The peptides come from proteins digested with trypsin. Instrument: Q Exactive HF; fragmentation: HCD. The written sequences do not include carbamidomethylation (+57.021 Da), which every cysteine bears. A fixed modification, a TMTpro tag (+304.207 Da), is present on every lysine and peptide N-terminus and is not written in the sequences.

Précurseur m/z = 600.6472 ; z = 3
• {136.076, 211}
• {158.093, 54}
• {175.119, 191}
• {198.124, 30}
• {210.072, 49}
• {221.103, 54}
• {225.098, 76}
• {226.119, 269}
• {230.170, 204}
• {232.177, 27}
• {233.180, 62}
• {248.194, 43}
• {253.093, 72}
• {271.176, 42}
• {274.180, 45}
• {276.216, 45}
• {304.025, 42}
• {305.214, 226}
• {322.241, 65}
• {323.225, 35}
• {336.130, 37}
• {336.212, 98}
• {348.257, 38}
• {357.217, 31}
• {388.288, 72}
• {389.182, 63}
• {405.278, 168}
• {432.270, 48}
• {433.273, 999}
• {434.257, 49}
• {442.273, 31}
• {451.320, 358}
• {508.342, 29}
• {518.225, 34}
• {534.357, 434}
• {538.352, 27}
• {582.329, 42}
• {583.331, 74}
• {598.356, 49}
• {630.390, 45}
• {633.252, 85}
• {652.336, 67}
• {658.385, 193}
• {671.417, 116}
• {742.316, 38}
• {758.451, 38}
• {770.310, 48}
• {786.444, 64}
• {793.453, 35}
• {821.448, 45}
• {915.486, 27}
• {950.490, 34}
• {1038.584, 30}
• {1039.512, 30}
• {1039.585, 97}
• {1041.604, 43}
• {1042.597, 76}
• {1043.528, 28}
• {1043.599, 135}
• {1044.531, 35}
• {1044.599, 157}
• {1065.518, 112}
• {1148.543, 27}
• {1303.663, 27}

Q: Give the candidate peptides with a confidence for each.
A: QPQYEDHM(+15.99)K (prob. 99%)

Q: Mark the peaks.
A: 136.076 imm. Y; 305.214 intact tag; 389.182 int. PQY; 405.278 a1; 433.273 b1; 451.320 y1; 518.225 int. PQYE; 534.357 y2-CH4SO; 598.356 y2; 630.390 a3; 633.252 int. PQYED; 658.385 b3; 671.417 y3-CH4SO; 770.310 int. PQYEDH; 786.444 y4-CH4SO; 793.453 a4; 821.448 b4; 915.486 y5-CH4SO; 950.490 b5; 1065.518 b6; 1303.663 y8-CH4SO

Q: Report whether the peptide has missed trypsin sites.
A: Missed cleavages: none.

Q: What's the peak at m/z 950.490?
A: The ion b5 accounts for m/z 950.490: the first 5 residues (QPQYE), charge 1+.

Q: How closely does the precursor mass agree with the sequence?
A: Theoretical m/z = 600.6462, thus error = +1.6 ppm.

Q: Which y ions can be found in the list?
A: y1 and y2.